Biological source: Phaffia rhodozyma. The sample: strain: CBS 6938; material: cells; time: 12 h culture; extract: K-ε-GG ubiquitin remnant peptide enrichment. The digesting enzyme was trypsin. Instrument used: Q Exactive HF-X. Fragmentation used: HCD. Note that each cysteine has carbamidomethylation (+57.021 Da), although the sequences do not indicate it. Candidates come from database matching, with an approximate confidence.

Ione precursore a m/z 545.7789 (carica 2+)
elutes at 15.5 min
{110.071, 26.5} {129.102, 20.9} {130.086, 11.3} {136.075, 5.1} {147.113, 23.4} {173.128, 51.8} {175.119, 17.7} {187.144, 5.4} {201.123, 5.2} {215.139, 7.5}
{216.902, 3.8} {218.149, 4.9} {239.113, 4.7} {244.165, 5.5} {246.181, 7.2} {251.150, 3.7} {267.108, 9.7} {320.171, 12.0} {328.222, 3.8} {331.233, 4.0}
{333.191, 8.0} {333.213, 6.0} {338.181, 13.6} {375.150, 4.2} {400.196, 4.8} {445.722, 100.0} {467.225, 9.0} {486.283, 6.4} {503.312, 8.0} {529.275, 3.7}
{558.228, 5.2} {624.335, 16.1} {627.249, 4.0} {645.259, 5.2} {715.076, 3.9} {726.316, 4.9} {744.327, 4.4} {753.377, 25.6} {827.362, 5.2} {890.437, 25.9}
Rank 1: SIHEYQSVK (high)
Mods: none
Theoretical neutral mass: 1089.5455 Da
Mass error: -2.0 ppm
Matched intensity: 78%
Source protein: Succinate--CoA ligase [ADP-forming] subunit beta, mitochondrial (A0A0F7SWJ9)
Organism: Phaffia rhodozyma
Precursor neutral mass: 1089.543 Da
Peptide ends: one end was not made by the enzyme
What each peak is: 110.071 = imm H, 129.102 = y1-18, 130.086 = y1-17, 136.075 = imm Y, 147.113 = y1, 173.128 = a2, 201.123 = b2, 239.113 = int. HE-28, 246.181 = y2, 251.150 = int. IH, 267.108 = int. HE, 320.171 = b3-18, 333.213 = y3, 338.181 = b3, 445.722 = y7^2, 467.225 = b4, 558.228 = int. HEYQ, 624.335 = y5, 753.377 = y6, 827.362 = b7-18, 890.437 = y7